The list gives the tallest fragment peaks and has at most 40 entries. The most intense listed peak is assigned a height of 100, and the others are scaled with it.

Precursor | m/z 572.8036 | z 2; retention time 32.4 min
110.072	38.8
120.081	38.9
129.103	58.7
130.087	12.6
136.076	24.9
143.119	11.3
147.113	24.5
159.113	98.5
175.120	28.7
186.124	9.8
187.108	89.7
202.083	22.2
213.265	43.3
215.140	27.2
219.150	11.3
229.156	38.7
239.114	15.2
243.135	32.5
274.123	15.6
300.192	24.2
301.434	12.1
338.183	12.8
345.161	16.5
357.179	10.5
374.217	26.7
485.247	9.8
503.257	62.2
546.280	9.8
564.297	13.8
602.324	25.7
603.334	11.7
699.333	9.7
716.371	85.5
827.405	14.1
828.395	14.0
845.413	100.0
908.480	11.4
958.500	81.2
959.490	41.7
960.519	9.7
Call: SVIENVEAAGR
Reliability: very strong
Close rivals: none
Modifications: none
Error: +3.7 ppm
Intensity explained: 61%
Bond coverage: 7 of 10
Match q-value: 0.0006
Source protein: Aquaporin-8a.2 (aqp8a.2, A1L2B1)
Residues: 53-63
Observed mass: 1143.593 Da
Annotation: 845.413 -> y(8), 159.113 -> a(2), 187.108 -> b(2), 716.371 -> y(7), 958.500 -> y(9), 503.257 -> y(5), 243.135 -> IE internal, 175.120 -> y(1), 215.140 -> IE-CO internal, 374.217 -> y(4), 602.324 -> y(6), 300.192 -> b(3), 827.405 -> y(8)-H2O, 828.395 -> y(8)-NH3, 564.297 -> p-NH3 2+, 357.179 -> IEN internal, 485.247 -> y(5)-H2O, 699.333 -> y(7)-NH3

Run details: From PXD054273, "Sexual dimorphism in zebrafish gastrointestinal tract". The sample is from Danio rerio. Recorded for this sample: material: gastrointestinal tract. Peptides were produced with trypsin as the protease. For these measurements the instrument was Q Exactive HF and fragmentation was done by HCD.